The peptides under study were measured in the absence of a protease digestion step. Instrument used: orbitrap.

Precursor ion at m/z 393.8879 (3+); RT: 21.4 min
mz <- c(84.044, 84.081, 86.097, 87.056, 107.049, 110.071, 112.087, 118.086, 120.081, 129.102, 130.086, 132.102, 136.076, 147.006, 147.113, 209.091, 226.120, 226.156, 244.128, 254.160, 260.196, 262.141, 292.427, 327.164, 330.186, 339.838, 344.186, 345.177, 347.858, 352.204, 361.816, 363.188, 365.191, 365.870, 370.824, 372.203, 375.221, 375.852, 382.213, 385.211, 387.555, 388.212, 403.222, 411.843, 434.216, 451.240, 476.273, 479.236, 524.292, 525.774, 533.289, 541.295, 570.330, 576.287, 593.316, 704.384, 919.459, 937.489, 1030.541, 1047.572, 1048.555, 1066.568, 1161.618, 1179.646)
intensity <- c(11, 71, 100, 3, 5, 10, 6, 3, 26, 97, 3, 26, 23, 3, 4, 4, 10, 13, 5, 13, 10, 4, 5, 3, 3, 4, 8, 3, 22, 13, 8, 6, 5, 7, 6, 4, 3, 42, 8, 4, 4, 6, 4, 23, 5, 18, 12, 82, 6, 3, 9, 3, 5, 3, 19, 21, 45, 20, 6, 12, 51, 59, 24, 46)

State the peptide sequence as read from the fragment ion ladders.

Precursor: m/z 393.8879; charge: 3+; neutral mass: 1178.642 Da.

The y series is read from the C-terminus and starts from water plus a proton (19.018):
y1 132.102: +113.084 = L/I
y2 260.196: +128.094 = K
y3 375.221: +115.025 = D
y4 476.273: +101.052 = T
Subtracting the last y ion from MH+: 703.38 = an unread stretch

b fragments, read from the N-terminus, starting with one proton (1.007):
b2 209.091: +208.084 = tentatively A + H, order unknown
b3 365.191: +156.100 = R
b4 479.236: +114.045 = N
b5 576.287: +97.051 = P
b6 704.384: +128.097 = K
b? 1048.555: +344.171 = an unread stretch
Final b -> MH+ less water: 113.08 = L/I

Reading, N- to C-terminus: [208.084 Da]RNPKTDKL (unresolved stretches are given as masses). L = Leu or Ile.

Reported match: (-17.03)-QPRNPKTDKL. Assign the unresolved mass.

(-17.03)-QP accounts for the 208.084 gap (calc. 208.085).
Calculated mass 1178.641 Da; observed 1178.642 Da.

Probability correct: 99%
Interpreted peaks:
m/z 84.044: a1
m/z 84.081: K-NH3 immonium
m/z 86.097: L/I immonium
m/z 87.056: N immonium
m/z 112.087: R-NH3 immonium
m/z 132.102: y1
m/z 209.091: b2
m/z 260.196: y2
m/z 327.164: internal KTD-H2O
m/z 344.186: b6-NH3^2
m/z 345.177: internal KTD
m/z 365.191: b3
m/z 375.221: y3
m/z 388.212: p-NH3^3
m/z 403.222: b7^2
m/z 451.240: a4
m/z 476.273: y4
m/z 479.236: b4
m/z 576.287: b5
m/z 704.384: b6
m/z 1030.541: b9-H2O
m/z 1048.555: b9
m/z 1179.646: p